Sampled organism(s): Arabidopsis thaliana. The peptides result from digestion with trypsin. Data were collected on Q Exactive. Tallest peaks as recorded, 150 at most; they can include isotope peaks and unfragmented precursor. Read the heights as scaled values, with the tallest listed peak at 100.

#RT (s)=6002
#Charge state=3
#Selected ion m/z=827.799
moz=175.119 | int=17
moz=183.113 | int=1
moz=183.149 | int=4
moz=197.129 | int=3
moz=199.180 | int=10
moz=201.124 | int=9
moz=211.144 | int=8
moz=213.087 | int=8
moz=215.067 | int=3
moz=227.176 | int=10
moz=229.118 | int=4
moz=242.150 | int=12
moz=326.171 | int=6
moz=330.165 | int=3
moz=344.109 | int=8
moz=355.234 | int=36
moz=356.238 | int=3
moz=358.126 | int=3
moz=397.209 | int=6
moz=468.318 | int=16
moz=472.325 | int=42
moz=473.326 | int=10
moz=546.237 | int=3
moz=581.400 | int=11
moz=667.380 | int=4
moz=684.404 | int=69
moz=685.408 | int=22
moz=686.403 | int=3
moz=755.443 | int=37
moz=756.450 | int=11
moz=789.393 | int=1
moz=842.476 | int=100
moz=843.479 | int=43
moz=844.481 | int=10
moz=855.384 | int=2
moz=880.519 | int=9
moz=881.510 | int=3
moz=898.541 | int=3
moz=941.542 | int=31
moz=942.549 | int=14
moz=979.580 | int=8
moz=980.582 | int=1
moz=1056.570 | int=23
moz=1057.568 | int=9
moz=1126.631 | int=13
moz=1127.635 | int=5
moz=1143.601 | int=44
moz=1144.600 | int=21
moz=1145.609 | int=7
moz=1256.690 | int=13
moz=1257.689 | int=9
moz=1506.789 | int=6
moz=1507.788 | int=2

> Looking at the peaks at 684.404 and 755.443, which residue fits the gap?
The spacing comes out at 71.039. That corresponds to alanine (A), residue mass 71.037.

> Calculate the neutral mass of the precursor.
2480.375 Da; that is (m/z − 1.00728) times 3.

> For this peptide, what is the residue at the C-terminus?
It is arginine (R).

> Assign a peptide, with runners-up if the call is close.
ILQLLSETVEVLSDVSAPDLALR, 99%

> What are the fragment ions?
mz,ion
175.119,y1+
472.325,y4+
684.404,y6+
755.443,y7+
842.476,y8+
941.542,y9+
1056.570,y10+
1143.601,y11+
1256.690,y12+
227.176,b2+
355.234,b3+
468.318,b4+
581.400,b5+
1126.631,b10+
667.380,y6-NH3+
880.519,b8-H2O+
979.580,b9-H2O+
199.180,a2+
183.113,LS-H2O internal
201.124,LS internal
213.087,PD internal
229.118,VE internal
242.150,LQ internal
326.171,PDL internal
330.165,LSE internal
397.209,APDL internal
356.238,b3+ isotope
473.326,y4+ isotope
685.408,y6+ isotope
756.450,y7+ isotope
843.479,y8+ isotope
844.481,y8+ 2nd isotope
942.549,y9+ isotope
980.582,b9-H2O+ isotope
1057.568,y10+ isotope
1127.635,b10+ isotope
1144.600,y11+ isotope
1145.609,y11+ 2nd isotope
1257.689,y12+ isotope

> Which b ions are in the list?
b2, b3, b4, b5 and b10.

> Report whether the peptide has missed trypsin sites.
No missed sites.

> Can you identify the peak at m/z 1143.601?
For m/z 1143.601, the assignment is y11+: the last 11 residues (SDVSAPDLALR), charge 1+.

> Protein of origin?
Vacuolar protein sorting-associated protein 35C (VPS35C, A8R7K9), residues 553 to 575 (shared; other genes: 3).